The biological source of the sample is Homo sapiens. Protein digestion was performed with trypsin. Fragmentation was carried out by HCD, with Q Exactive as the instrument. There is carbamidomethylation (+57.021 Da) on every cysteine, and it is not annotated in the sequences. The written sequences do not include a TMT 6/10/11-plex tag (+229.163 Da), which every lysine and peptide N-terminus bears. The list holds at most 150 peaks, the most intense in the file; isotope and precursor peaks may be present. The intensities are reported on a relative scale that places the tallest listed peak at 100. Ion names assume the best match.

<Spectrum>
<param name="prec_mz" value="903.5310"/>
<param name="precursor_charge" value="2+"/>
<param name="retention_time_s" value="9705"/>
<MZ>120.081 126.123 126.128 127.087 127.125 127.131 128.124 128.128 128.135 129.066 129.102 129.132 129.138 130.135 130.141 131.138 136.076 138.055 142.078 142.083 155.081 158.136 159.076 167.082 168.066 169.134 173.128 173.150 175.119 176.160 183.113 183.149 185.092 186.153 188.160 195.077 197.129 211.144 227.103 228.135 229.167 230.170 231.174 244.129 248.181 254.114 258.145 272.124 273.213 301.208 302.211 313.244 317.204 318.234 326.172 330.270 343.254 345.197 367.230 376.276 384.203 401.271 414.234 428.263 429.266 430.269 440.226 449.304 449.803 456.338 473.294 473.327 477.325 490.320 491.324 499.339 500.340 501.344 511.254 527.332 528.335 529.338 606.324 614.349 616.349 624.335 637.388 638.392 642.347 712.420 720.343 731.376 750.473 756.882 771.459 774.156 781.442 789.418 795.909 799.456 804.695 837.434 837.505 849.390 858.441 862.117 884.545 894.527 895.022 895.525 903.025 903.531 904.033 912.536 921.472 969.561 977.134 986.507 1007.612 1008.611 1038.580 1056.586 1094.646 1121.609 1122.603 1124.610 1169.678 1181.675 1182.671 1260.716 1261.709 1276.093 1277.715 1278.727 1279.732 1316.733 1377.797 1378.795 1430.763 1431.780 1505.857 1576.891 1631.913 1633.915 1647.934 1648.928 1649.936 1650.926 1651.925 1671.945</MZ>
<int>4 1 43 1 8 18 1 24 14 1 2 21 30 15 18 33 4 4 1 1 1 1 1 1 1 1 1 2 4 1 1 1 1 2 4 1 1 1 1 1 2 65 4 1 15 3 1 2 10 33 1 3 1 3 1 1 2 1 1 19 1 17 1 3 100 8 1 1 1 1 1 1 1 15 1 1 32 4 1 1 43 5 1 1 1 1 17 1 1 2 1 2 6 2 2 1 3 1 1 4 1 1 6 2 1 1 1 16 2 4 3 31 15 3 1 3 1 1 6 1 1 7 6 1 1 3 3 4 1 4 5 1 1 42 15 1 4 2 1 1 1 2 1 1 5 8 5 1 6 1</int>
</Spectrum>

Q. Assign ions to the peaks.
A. 429.27 (b2), 230.17 (cleaved tag), 528.34 (b3), 126.13 (reporter), 1278.73 (y10), 131.14 (reporter), 301.21 (b1), 500.34 (a3), 903.53 (prec^2), 129.14 (reporter), 128.13 (reporter), 129.13 (reporter), 376.28 (y1), 127.13 (reporter), 130.14 (reporter), 637.39 (y3), 401.27 (a2), 894.53 (y6), 130.14 (reporter), 904.03 (prec^2+i), 1279.73 (y10+i), 490.32 (y2), 128.14 (reporter), 273.21 (a1), 127.13 (reporter), 430.27 (b2+i), 1056.59 (b9), 1007.61 (y7), 750.47 (y4), 1094.65 (y8), 837.51 (y5), 529.34 (b3+i), 1261.71 (y10-NH3), 895.53 (y6+i), 799.46 (b6), 1181.68 (y9), 1377.80 (y11), 501.34 (a3+i), 120.08 (imm(F)), 1260.72 (y10-H2O), 231.17 (cleaved tag+i), 912.54 (b7), 1169.68 (b10), 781.44 (b6-H2O), 969.56 (b8), 254.11 (int PSS-H2O), 712.42 (b5), 1378.80 (y11+i), 771.46 (a6), 272.12 (int PSS), 1038.58 (b9-H2O), 884.55 (a7), 185.09 (int PS), 1182.67 (y9+i), 167.08 (int PS-H2O), 473.29 (y2-NH3), 638.39 (y3+i), 491.32 (y2+i), 126.12 (reporter), 1316.73 (b11), 258.15 (int SLG), 1505.86 (y12), 1008.61 (y7+i), 128.12 (reporter), 169.13 (int VP-CO), 228.14 (int QV), 302.21 (b1+i), 197.13 (int VP)

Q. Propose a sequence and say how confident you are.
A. AQVPSSLGSLFNK 0.99

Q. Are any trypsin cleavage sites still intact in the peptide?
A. The peptide contains none.